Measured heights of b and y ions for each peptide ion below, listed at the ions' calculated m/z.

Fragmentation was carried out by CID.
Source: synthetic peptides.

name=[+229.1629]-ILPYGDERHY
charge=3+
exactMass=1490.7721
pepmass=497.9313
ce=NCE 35
  182.081 130 y1
  238.124 60 y3 2+
  302.646 440 y4 2+
  319.140 30 y2
  343.254 90 b1
  360.159 60 y5 2+
  388.670 180 y6 2+
  456.338 999 b2
  470.201 40 y7 2+
  475.241 90 y3
  518.728 120 y8 2+
  553.391 30 b3
  575.270 20 y9 2+
  587.327 290 b8 2+
  604.284 130 y4
  655.856 500 b9 2+
  716.454 110 b4
  719.311 130 y5
  773.476 40 b5
  776.332 440 y6
  888.503 250 b6
  939.396 80 y7
  1017.545 30 b7
  1036.448 10 y8

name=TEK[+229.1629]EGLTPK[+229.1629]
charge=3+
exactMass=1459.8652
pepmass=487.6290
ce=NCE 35
  231.098 20 b2
  237.168 200 y2 2+
  287.692 190 y3 2+
  294.681 30 b3 2+
  359.203 50 b4 2+
  376.276 110 y1
  387.713 30 b5 2+
  437.266 10 y6 2+
  444.255 250 b6 2+
  473.328 999 y2
  494.779 140 b7 2+
  543.306 20 b8 2+
  574.376 310 y3
  588.355 50 b3
  615.895 40 y7 2+
  687.460 20 y4
  717.398 40 b4
  744.482 20 y5
  774.419 20 b5
  887.504 60 b6
  988.551 40 b7

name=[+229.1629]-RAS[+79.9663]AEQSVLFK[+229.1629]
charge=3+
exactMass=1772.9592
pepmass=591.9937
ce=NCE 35
  229.158 20 b2 2+
  312.657 40 b3 2+
  318.718 10 y3 2+
  348.176 20 b4 2+
  368.252 10 y4 2+
  376.276 519 y1
  386.271 30 b1
  412.697 320 b5 2+
  457.308 50 b2
  475.797 50 y6 2+
  476.726 899 b6 2+
  520.242 270 b7 2+
  523.344 949 y2
  540.319 60 y7 2+
  569.776 270 b8 2+
  575.837 80 y8 2+
  624.307 20 b3
  626.318 889 b9 2+
  636.428 999 y3
  659.336 20 y9 2+
  694.855 20 y10 2+
  695.344 20 b4
  699.853 200 b10 2+
  735.497 220 y4
  822.529 300 y5
  824.386 100 b5
  950.587 120 y6
  952.445 40 b6
  1079.630 30 y7
  1150.667 30 y8

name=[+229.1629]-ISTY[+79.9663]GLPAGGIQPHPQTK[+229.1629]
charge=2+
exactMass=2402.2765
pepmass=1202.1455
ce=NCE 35
  343.254 40 b1
  376.276 80 y1
  430.286 70 b2
  477.323 70 y2
  531.334 70 b3
  605.382 60 y3
  617.859 10 y9 2+
  646.370 10 y10 2+
  681.888 20 y11 2+
  702.435 999 y4
  730.415 70 y12 2+
  774.364 100 b4
  786.957 30 y13 2+
  815.467 70 y14 2+
  831.385 120 b5
  839.494 150 y5
  851.432 40 b14 2+
  899.958 70 b15 2+
  936.546 909 y6
  944.469 799 b6
  963.987 30 b16 2+
  987.506 60 y16 2+
  1014.511 40 b17 2+
  1031.022 170 y17 2+
  1041.522 70 b7
  1064.605 120 y7
  1112.559 320 b8
  1169.581 939 b9
  1177.689 120 y8
  1226.602 50 b10
  1234.711 90 y9
  1291.732 360 y10
  1339.686 410 b11
  1362.769 40 y11
  1459.822 989 y12
  1467.745 659 b12
  1564.797 30 b13
  1572.906 50 y13
  1629.927 160 y14
  1701.856 410 b14
  1798.909 20 b15
  1872.957 20 y15
  1926.968 30 b16
  1974.005 30 y16

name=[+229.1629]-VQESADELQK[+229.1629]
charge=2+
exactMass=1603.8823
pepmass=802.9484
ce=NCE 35
  329.239 290 b1
  376.276 310 y1
  457.297 230 b2
  504.334 250 y2
  586.340 450 b3
  617.418 400 y3
  673.372 170 b4
  744.409 140 b5
  746.461 969 y4
  859.436 999 b6
  861.488 260 y5
  932.525 170 y6
  988.478 340 b7
  1019.557 450 y7
  1101.562 220 b8
  1148.600 170 y8
  1229.621 220 b9
  1276.658 280 y9

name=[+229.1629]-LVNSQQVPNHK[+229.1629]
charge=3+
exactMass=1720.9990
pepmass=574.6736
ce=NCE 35
  257.171 110 y2 2+
  314.192 50 y3 2+
  343.254 40 b1
  362.719 440 y4 2+
  376.276 220 y1
  412.253 80 y5 2+
  442.323 120 b2
  476.282 70 y6 2+
  513.335 160 y2
  540.312 30 y7 2+
  556.366 230 b3
  583.828 10 y8 2+
  627.378 60 y3
  640.849 20 y9 2+
  643.398 80 b4
  673.873 90 b10 2+
  690.383 50 y10 2+
  724.430 999 y4
  771.456 130 b5
  823.499 50 y5
  899.515 250 b6
  998.583 330 b7

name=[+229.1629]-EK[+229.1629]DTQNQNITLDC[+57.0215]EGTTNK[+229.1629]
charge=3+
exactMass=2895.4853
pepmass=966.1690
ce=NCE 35
  359.213 40 b1
  376.276 160 y1
  416.252 310 b3 2+
  439.743 10 y6 2+
  466.776 20 b4 2+
  490.319 140 y2
  519.758 30 y7 2+
  530.806 40 b5 2+
  587.827 120 b6 2+
  591.366 170 y3
  633.813 20 y9 2+
  651.856 300 b7 2+
  684.337 20 y10 2+
  692.414 120 y4
  708.878 999 b8 2+
  716.471 40 b2
  740.879 20 y11 2+
  749.435 500 y5
  765.420 699 b9 2+
  797.901 80 y12 2+
  815.944 619 b10 2+
  831.498 140 b3
  861.930 80 y13 2+
  872.486 280 b11 2+
  878.478 220 y6
  918.952 80 y14 2+
  929.999 689 b12 2+
  932.545 100 b4
  982.981 10 y15 2+
  1010.015 130 b13 2+
  1033.505 20 y16 2+
  1038.509 579 y7
  1060.604 150 b5
  1074.536 290 b14 2+
  1091.018 20 y17 2+
  1103.047 120 b15 2+
  1153.536 789 y8
  1174.647 60 b6
  1204.094 110 b17 2+
  1261.116 100 b18 2+
  1266.620 310 y9
  1269.647 20 y18 2+
  1302.705 100 b7
  1367.667 509 y10
  1416.748 50 b8
  1480.751 60 y11
  1529.832 120 b9
  1594.794 60 y12
  1630.880 30 b10
  1743.964 10 b11
  1836.896 10 y14
  1858.991 10 b12

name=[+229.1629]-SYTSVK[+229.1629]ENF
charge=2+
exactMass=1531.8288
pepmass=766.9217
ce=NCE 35
  317.202 170 b1
  480.266 190 b2
  562.839 380 b6 2+
  581.313 200 b3
  627.361 999 b7 2+
  668.345 240 b4
  684.382 969 b8 2+
  865.498 150 y5
  952.530 330 y6
  1053.578 350 y7
  1124.672 30 b6
  1216.641 270 y8
  1253.714 10 b7

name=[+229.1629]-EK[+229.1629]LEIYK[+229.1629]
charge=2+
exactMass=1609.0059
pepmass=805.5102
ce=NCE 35
  359.213 100 b1
  376.276 360 y1
  479.802 130 b4 2+
  536.344 110 b5 2+
  539.339 569 y2
  617.876 100 b6 2+
  626.407 999 y6 2+
  652.423 579 y3
  716.471 420 b2
  781.466 370 y4
  829.555 240 b3
  894.550 340 y5
  958.597 799 b4
  1071.681 480 b5
  1234.745 380 b6
  1251.808 240 y6

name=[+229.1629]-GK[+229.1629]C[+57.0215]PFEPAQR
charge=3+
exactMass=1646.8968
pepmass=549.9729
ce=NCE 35
  175.119 40 y1
  322.728 30 b2 2+
  402.744 110 b3 2+
  451.270 20 b4 2+
  471.267 460 y4
  524.804 120 b5 2+
  589.326 999 b6 2+
  600.310 30 y5
  637.852 80 b7 2+
  673.371 200 b8 2+
  681.364 60 y9 2+
  737.400 180 b9 2+
  747.378 370 y6
  844.431 80 y7
  1004.462 20 y8
  1177.644 10 b6

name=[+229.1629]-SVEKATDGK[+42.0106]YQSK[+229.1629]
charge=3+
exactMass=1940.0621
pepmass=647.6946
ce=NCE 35
  188.642 10 y1 2+
  296.187 30 y3 2+
  317.202 20 b1
  337.208 20 b4 2+
  372.726 20 b5 2+
  376.276 539 y1
  377.718 240 y4 2+
  416.271 20 b2
  423.250 40 b6 2+
  462.771 90 y5 2+
  463.308 999 y2
  480.764 50 b7 2+
  491.282 130 y6 2+
  509.274 40 b8 2+
  545.313 50 b3
  548.795 60 y7 2+
  591.366 979 y3
  594.327 320 b9 2+
  599.319 100 y8 2+
  634.838 110 y9 2+
  673.408 120 b4
  675.859 500 b10 2+
  698.885 10 y10 2+
  739.888 490 b11 2+
  744.445 110 b5
  754.430 739 y4
  763.407 20 y11 2+
  783.404 260 b12 2+
  812.941 30 y12 2+
  845.493 100 b6
  924.535 50 y5
  960.520 160 b7
  981.557 80 y6
  1017.541 100 b8
  1096.584 60 y7
  1187.647 110 b9
  1197.631 20 y8
  1350.710 30 b10

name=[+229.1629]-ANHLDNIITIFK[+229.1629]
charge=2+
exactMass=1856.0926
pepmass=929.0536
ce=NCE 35
  301.207 70 b1
  376.276 509 y1
  415.250 130 b2
  447.735 30 b6 2+
  504.277 40 b7 2+
  523.344 490 y2
  539.347 20 y7 2+
  552.309 210 b3
  560.819 10 b8 2+
  611.343 20 b9 2+
  636.428 240 y3
  653.403 10 y9 2+
  665.393 210 b4
  667.885 20 b10 2+
  721.932 30 y10 2+
  737.476 490 y4
  741.419 60 b11 2+
  778.954 50 y11 2+
  780.420 999 b5
  850.560 629 y5
  894.463 200 b6
  963.644 120 y6
  1007.547 300 b7
  1077.687 849 y7
  1120.631 280 b8
  1192.714 280 y8
  1221.679 80 b9
  1305.798 180 y9
  1334.763 110 b10
  1442.857 80 y10
  1481.831 320 b11
  1556.900 60 y11

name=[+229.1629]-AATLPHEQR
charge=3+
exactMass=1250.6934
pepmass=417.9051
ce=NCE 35
  175.119 20 y1
  285.143 150 y4 2+
  301.207 10 b1
  303.178 240 y2
  333.670 999 y5 2+
  372.244 30 b2
  390.212 40 y6 2+
  410.748 130 b6 2+
  432.220 210 y3
  473.292 330 b3
  475.269 200 b7 2+
  476.254 110 y8 2+
  539.298 40 b8 2+
  569.279 250 y4
  586.376 549 b4
  666.332 300 y5
  683.429 10 b5